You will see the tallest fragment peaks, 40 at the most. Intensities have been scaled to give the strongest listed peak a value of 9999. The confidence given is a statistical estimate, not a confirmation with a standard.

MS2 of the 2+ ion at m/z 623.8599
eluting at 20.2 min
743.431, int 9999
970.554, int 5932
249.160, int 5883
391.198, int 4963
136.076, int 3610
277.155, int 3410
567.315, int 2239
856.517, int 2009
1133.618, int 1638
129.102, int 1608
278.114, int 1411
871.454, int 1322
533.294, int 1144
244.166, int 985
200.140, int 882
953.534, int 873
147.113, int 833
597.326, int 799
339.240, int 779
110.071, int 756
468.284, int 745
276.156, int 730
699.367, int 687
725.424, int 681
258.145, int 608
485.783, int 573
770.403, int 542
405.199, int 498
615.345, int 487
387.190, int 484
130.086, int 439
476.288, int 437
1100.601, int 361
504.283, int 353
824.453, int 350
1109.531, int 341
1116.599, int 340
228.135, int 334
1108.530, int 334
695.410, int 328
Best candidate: IYNLPIKEEK, 99%
Modifications: none; Calculated monoisotopic mass: 1245.6969 Da; Intensity explained: 89%; Bonds covered: 8 of 9; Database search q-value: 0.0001; Measured neutral mass: 1245.705 Da; Stretches of unproven order: P5-I6
Matched peaks: [(129.102, "y1-H2O"), (130.086, "y1-NH3"), (136.076, "Y immonium"), (147.113, "y1"), (200.140, "int(NL-CO)"), (228.135, "int(NL)"), (249.160, "a2"), (258.145, "y2-H2O"), (276.156, "y2"), (277.155, "b2"), (278.114, "int(YN)"), (339.240, "int(PIK)"), (387.190, "y3-H2O"), (391.198, "b3"), (405.199, "y3"), (468.284, "int(PIKE)"), (476.288, "a4"), (485.783, "y8^2"), (504.283, "b4"), (533.294, "y4"), (567.315, "y9^2"), (597.326, "int(PIKEE)"), (615.345, "prec-NH3^2"), (725.424, "y6-H2O"), (743.431, "y6"), (856.517, "y7"), (970.554, "y8"), (1100.601, "b9"), (1116.599, "y9-NH3"), (1133.618, "y9")]

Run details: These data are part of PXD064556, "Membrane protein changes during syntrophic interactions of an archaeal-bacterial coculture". The study's record names Nitratidesulfovibrio vulgaris str. Hildenborough and Methanococcus maripaludis S2. Sample conditions: treatment: monoculture; material: whole cells; medium: CCMA medium, anaerobic, 37 °C; time: stationary phase. enzyme=trypsin. Instrument and fragmentation method: Orbitrap Exploris 480, HCD.